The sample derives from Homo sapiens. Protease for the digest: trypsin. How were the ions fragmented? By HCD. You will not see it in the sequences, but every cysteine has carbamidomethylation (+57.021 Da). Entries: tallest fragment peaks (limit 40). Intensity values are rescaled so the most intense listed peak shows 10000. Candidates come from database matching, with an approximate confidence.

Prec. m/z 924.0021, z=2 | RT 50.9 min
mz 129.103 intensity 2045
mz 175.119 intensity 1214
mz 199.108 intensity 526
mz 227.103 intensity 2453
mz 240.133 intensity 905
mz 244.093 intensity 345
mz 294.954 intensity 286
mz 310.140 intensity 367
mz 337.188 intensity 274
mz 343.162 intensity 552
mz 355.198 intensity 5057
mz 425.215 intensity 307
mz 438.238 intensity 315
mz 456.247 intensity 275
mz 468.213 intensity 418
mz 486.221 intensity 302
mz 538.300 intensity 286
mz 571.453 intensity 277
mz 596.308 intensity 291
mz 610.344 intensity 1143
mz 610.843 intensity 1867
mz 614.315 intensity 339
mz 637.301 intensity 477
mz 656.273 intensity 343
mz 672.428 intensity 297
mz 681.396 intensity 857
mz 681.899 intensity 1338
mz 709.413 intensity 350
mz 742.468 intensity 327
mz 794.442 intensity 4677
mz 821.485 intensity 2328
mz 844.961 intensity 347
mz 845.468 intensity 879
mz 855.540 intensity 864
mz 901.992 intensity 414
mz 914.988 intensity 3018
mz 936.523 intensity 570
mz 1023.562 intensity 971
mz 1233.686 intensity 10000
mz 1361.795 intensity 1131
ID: TGTPEKPLSDLGLLSYR [firm, 99%]
Elemental formula: C82H135N21O27; Calculated mass: 1845.9836 Da; Explained intensity: 71%; Bond coverage: 9 of 16; From protein: Histone acetyltransferase KAT5 (KAT5, Q92993); Neutral mass: 1845.990 Da; Stretches of unproven order: T1-G2, P4-E5, P7-S9, L11-L13, S15-Y16
Peak identities: {"175.119": "y1", "425.215": "y3", "538.300": "y4", "821.485": "y7", "936.523": "y8", "1233.686": "y11", "681.396": "y12(2+)", "794.442": "y14(2+)", "844.961": "y15(2+)", "486.221": "b5", "614.315": "b6", "456.247": "b9(2+)", "468.213": "b5-H2O", "596.308": "b6-H2O", "914.988": "precursor-H2O(2+)", "199.108": "internal TP", "227.103": "internal PE", "337.188": "internal PEK-H2O", "355.198": "internal PEK", "681.899": "y12(2+) M+1"}